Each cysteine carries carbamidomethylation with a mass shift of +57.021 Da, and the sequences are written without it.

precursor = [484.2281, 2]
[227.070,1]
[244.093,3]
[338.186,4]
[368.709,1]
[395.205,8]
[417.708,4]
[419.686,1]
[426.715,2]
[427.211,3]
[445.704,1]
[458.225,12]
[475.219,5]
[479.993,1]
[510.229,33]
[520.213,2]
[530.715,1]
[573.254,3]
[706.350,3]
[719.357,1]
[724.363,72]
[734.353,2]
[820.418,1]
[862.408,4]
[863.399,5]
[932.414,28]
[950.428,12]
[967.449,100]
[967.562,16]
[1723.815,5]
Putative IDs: {"DQK[+86.0368]DGYR": "highly likely"}
Modified residues: hydroxyisobutyrylation on K3; Chemical formula: C40H62N12O16; Monoisotopic mass: 966.4407 Da; Intensity explained: 75%; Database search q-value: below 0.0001; Source protein: Eukaryotic translation initiation factor 3 subunit C (Eif3c, Q8R1B4); Location: 885-891; Order not fixed by the main ion series: Y6-R7
Ion assignments:
mz,ion
967.449,precursor
724.363,y_5
510.229,y_4
458.225,b_3
395.205,y_3
475.219,precursor-H2O 2+
417.708,y_6-H2O 2+
338.186,y_2
706.350,y_5-H2O
573.254,b_4
244.093,b_2
426.715,y_6 2+
227.070,b_2-NH3

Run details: The sample derives from Mus musculus. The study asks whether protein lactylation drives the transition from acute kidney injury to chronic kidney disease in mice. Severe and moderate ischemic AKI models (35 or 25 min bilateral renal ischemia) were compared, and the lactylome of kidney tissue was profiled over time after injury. Experimental condition: material: kidney. The sample was digested using trypsin. MS used: timsTOF Pro. Where isotope peaks gave a fragment's charge, it was converted to its singly charged m/z.